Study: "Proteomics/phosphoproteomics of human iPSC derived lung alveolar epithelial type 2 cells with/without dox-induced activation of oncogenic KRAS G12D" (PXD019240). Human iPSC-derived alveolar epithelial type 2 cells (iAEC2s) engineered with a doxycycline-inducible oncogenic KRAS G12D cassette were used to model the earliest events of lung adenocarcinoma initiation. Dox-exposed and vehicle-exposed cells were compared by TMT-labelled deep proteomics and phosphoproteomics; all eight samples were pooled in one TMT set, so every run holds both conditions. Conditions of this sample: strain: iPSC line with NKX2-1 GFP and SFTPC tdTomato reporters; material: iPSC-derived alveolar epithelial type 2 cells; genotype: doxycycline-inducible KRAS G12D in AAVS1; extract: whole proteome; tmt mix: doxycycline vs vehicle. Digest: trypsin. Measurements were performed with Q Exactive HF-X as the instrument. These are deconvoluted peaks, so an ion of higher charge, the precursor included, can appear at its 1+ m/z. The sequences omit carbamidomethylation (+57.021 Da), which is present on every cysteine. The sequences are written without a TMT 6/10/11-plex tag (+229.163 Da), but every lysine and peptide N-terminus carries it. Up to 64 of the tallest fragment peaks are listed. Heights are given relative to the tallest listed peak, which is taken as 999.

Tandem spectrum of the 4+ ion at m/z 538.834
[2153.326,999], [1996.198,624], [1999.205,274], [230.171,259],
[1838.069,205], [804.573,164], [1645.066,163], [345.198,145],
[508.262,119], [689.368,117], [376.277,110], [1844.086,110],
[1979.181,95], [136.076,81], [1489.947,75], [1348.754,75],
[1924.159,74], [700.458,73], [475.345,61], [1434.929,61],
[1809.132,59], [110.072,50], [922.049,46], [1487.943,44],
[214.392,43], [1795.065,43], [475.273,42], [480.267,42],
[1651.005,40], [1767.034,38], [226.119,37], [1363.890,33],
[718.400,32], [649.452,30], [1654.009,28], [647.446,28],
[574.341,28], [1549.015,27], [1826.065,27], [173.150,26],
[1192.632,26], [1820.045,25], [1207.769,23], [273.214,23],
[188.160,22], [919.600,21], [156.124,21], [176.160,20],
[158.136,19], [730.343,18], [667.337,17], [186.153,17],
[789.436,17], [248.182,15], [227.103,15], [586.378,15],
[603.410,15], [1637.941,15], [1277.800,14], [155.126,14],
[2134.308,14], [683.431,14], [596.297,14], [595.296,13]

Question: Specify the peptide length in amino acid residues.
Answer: Number of residues: 11.

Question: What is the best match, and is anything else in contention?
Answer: DYPLASKDAKK [99%]

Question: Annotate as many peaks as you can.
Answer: 230.171 tag ion | 804.573 y3 | 1645.066 y9 | 345.198 b1 | 508.262 b2 | 376.277 y1 | 136.076 imm(Y) | 1348.754 b8 | 1434.929 y7 | 480.267 a2 | 1363.890 y6 | 718.400 b4 | 919.600 y4 | 789.436 b5

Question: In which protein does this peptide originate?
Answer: Inosine-5'-monophosphate dehydrogenase 2 (IMPDH2, P12268), residues 232 to 242.

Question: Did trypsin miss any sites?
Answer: After K7 and K10; 2 in total.

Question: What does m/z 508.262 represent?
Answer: It is b2 at m/z 508.262: the first 2 residues (DY), charge 1+.

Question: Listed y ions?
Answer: y1, y3, y4, y6, y7 and y9.